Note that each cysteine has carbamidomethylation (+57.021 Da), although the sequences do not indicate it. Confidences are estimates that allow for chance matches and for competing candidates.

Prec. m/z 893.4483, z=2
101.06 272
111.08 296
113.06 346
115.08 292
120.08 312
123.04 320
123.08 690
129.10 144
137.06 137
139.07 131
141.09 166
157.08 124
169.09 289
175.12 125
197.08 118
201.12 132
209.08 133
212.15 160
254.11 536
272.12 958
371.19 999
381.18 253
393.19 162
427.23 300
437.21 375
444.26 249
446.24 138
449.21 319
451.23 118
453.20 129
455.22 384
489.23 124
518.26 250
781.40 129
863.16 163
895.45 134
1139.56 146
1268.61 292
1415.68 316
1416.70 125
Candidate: [Acetyl]-ASAVFEGTSLVNM[Oxidation]FVR
Est. probability: 90%
Calculated monoisotopic mass: 1784.8767 Da
Precursor error: +3.0 ppm
Cleavages seen: 5 of 15
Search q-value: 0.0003
Order not fixed by the main ion series: A1-A3, E6-L10, V11-V15
Assignments:
b4 371.19
b3 272.12
b3-H2O 254.11
y12 1415.68
imm F 120.08
y11 1268.61
b5 518.26
y6 781.40
y1 175.12

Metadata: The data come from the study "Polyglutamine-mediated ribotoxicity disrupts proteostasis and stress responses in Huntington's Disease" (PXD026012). The study covers Homo sapiens and Mus musculus. Sample conditions: method: HCD, Orbitrap MS/MS peak list (MaxQuant). Proteins were subjected to digestion with trypsin. Fragment m/z values are singly charged equivalents where a charge could be assigned, and as recorded otherwise.